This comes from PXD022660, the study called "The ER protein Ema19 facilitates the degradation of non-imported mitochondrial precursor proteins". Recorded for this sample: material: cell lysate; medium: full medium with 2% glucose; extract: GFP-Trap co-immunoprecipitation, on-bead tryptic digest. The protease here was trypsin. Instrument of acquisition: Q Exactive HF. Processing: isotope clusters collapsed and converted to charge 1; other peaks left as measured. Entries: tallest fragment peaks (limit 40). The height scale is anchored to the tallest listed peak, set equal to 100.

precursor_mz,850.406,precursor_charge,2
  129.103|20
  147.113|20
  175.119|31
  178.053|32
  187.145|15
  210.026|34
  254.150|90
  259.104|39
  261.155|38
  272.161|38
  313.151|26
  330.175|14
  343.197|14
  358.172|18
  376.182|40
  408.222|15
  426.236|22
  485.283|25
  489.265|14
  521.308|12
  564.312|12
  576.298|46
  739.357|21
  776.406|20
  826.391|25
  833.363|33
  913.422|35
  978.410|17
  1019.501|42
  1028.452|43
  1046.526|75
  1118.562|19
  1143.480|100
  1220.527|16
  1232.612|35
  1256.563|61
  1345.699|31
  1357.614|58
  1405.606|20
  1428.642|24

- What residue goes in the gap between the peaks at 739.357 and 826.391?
  Peak-to-peak difference 87.034; matches serine (S), residue mass 87.032.

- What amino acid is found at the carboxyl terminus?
  Lysine, written K.

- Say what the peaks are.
  147.113  y1 +K
261.155  y3 +GG
376.182  y4 +D
489.265  y5 +I
576.298  y6 +S
739.357  y7 +Y
826.391  y8 +S
913.422  y9 +S
1028.452  y10 +D
1143.480  y11 +D
1256.563  y12 +L
1357.614  y13 +T
1428.642  y14 +A
272.161  b3 +GTI
343.197  b4 +A
129.103  y1-H2O
358.172  y4-H2O
254.150  b3-H2O
426.236  b5-H2O

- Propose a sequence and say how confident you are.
  GTIATLDDSSYSIDGGK (99%)

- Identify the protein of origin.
  Glutamate synthase [NADH] (GLT1, Q12680, Saccharomyces cerevisiae), residues 2069 to 2085.

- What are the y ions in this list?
  y1, y3, y4, y5, y6, y7, y8, y9, y10, y11, y12, y13 and y14.